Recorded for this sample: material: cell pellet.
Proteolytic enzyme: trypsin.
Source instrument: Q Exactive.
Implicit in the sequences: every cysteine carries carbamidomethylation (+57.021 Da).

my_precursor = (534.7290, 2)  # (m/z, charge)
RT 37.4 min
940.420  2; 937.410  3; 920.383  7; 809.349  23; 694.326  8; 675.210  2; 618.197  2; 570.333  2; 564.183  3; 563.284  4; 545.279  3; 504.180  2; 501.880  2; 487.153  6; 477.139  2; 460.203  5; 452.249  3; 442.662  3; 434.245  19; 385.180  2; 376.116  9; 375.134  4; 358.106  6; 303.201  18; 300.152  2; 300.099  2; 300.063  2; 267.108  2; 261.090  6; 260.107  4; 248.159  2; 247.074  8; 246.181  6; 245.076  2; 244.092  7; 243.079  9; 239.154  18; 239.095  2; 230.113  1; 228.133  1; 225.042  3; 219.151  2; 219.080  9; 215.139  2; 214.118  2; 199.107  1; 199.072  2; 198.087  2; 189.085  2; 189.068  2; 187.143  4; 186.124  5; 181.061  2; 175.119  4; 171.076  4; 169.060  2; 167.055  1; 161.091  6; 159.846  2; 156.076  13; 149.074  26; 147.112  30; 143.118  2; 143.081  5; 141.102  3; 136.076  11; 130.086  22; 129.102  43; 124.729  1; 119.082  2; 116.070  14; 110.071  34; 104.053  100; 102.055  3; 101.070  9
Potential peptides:
1) MQDMEMGVK	0.99
Calculated monoisotopic mass: 1067.4450 Da; Precursor mass error: -1.4 ppm; Protein: Tetratricopeptide repeat protein (HMPREF9195_01598, A0AA87NR04); Location: 31-39; Stretches of unproven order: none
Explained peaks: 101.070 imm Q; 102.055 imm E; 104.053 imm M; 129.102 y1-H2O; 130.086 y1-NH3; 147.112 y1; 189.068 int(MG); 219.080 int(DM-CO); 243.079 b2-NH3; 244.092 int(QD); 246.181 y2; 247.074 int(DM); 260.107 b2; 261.090 int(ME); 303.201 y3; 358.106 b3-NH3; 375.134 b3; 376.116 int(DME); 434.245 y4; 460.203 y8-H2O++; 545.279 y5-H2O; 563.284 y5; 618.197 b5-NH3; 694.326 y6; 809.349 y7; 920.383 y8-NH3; 937.410 y8